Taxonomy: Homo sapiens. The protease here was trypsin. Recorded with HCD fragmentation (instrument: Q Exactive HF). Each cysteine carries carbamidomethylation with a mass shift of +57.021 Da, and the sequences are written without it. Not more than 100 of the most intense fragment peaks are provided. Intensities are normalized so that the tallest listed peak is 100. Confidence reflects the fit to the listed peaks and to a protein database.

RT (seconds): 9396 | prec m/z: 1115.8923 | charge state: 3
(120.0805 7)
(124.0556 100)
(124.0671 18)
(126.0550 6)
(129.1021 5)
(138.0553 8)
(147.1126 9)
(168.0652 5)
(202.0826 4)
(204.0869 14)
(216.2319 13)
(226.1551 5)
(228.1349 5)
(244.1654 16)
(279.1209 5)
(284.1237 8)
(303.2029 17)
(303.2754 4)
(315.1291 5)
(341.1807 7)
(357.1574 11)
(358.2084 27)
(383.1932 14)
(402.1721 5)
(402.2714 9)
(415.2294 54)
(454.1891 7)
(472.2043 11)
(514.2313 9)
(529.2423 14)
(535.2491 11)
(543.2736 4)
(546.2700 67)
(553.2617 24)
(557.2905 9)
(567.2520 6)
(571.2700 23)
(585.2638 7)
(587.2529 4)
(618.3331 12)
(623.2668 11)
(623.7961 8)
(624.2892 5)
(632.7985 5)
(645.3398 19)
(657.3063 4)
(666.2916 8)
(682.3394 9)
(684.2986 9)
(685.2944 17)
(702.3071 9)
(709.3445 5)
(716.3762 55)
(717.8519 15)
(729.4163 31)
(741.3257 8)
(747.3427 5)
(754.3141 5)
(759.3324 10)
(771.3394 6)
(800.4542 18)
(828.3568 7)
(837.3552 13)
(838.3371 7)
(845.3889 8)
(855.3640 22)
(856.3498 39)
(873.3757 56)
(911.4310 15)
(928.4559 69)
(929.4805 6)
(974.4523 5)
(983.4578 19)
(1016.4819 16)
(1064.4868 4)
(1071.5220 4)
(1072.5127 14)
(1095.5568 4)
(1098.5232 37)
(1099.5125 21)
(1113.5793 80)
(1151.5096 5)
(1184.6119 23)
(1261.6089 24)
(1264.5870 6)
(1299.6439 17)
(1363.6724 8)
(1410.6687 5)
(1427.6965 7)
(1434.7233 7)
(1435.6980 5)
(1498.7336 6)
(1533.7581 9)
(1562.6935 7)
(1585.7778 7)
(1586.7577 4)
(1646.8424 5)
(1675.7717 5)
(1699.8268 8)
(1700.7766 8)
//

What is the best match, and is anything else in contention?
AFNNKGDGPYSLVAVINSAQDAPSEAPTEVGVK, probability 99%

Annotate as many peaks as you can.
120.0805 [imm F] | 129.1021 [y(1)-H2O+] | 147.1126 [y(1)+] | 284.1237 [internal DAP] | 303.2029 [y(3)+] | 315.1291 [internal AQD] | 402.2714 [y(4)+] | 557.2905 [y(11)++] | 567.2520 [b(11)-H2O++] | 623.7961 [b(12)-H2O++] | 624.2892 [b(12)-NH3++] | 632.7985 [b(12)++] | 682.3394 [b(13)++] | 709.3445 [b(14)-NH3++] | 717.8519 [b(14)++] | 729.4163 [y(7)+] | 747.3427 [b(7)+] | 800.4542 [y(8)+] | 929.4805 [y(9)+] | 1064.4868 [b(10)+] | 1072.5127 [b(21)-H2O++] | 1095.5568 [y(11)-H2O+] | 1113.5793 [y(11)+] | 1151.5096 [b(11)+] | 1184.6119 [y(12)+] | 1264.5870 [b(12)+] | 1299.6439 [y(13)+] | 1363.6724 [b(13)+] | 1410.6687 [y(14)-NH3+] | 1427.6965 [y(14)+] | 1434.7233 [b(14)+] | 1498.7336 [y(15)+] | 1533.7581 [b(15)+] | 1585.7778 [y(16)+] | 1646.8424 [b(16)+] | 1699.8268 [y(17)+]

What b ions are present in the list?
b7, b10, b11, b12, b13, b14, b15 and b16.

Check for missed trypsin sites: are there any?
1 found, after K5.